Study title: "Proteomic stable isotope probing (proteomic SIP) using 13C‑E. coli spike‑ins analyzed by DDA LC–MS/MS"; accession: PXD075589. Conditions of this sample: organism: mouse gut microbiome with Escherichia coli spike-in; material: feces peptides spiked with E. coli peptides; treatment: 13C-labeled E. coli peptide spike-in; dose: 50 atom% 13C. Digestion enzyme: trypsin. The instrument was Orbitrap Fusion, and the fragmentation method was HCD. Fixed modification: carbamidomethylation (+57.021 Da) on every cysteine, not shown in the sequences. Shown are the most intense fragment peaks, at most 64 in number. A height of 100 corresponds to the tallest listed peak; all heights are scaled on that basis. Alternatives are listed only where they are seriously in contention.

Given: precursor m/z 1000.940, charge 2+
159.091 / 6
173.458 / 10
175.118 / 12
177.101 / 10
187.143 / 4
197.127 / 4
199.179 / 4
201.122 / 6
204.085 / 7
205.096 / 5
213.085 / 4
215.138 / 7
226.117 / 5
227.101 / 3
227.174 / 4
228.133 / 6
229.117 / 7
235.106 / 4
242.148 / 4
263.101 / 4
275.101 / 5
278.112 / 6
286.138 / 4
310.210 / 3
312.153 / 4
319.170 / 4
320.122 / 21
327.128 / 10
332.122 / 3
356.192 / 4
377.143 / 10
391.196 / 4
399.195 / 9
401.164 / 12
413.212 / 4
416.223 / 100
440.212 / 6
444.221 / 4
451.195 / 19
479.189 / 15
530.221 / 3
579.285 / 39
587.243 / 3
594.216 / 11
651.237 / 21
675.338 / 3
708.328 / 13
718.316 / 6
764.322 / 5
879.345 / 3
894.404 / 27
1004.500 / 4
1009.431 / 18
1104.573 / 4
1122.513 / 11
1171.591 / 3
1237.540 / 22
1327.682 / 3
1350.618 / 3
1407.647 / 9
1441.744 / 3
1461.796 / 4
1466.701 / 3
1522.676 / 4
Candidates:
1. (pyro)-QYGFDGLDLDWEYPGSR, confident, 99%
Mods: cyclisation to pyroglutamate on the N-terminus
Calculated mass: 1999.8588 Da
Explained intensity: 76%
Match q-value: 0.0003
Neutral mass: 1999.865 Da
Fragment annotation:
159.091 / 6 Imm-W
173.458 / 10 n/a
175.118 / 12 y1+
177.101 / 10 int. GF-CO
187.143 / 4 n/a
197.127 / 4 n/a
199.179 / 4 n/a
201.122 / 6 int. LD-CO
204.085 / 7 n/a
205.096 / 5 int. GF
213.085 / 4 n/a
215.138 / 7 n/a
226.117 / 5 n/a
227.101 / 3 n/a
227.174 / 4 n/a
228.133 / 6 n/a
229.117 / 7 int. LD
235.106 / 4 int. FD-CO
242.148 / 4 n/a
263.101 / 4 int. FD
275.101 / 5 b2+
278.112 / 6 n/a
286.138 / 4 int. DGL
310.210 / 3 n/a
312.153 / 4 n/a
319.170 / 4 y3+
320.122 / 21 int. GFD
327.128 / 10 n/a
332.122 / 3 b3+
356.192 / 4 n/a
377.143 / 10 int. GFDG
391.196 / 4 n/a
399.195 / 9 y4-NH3+
401.164 / 12 int. DGLD
413.212 / 4 n/a
416.223 / 100 y4+
440.212 / 6 n/a
444.221 / 4 n/a
451.195 / 19 a4+
479.189 / 15 b4+
530.221 / 3 int. DLDW
579.285 / 39 y5+
587.243 / 3 n/a
594.216 / 11 b5+
651.237 / 21 b6+
675.338 / 3 n/a
708.328 / 13 y6+
718.316 / 6 n/a
764.322 / 5 b7+
879.345 / 3 b8+
894.404 / 27 y7+
1004.500 / 4 n/a
1009.431 / 18 y8+
1104.573 / 4 n/a
1122.513 / 11 y9+
1171.591 / 3 n/a
1237.540 / 22 y10+
1327.682 / 3 n/a
1350.618 / 3 y11+
1407.647 / 9 y12+
1441.744 / 3 n/a
1461.796 / 4 n/a
1466.701 / 3 n/a
1522.676 / 4 y13+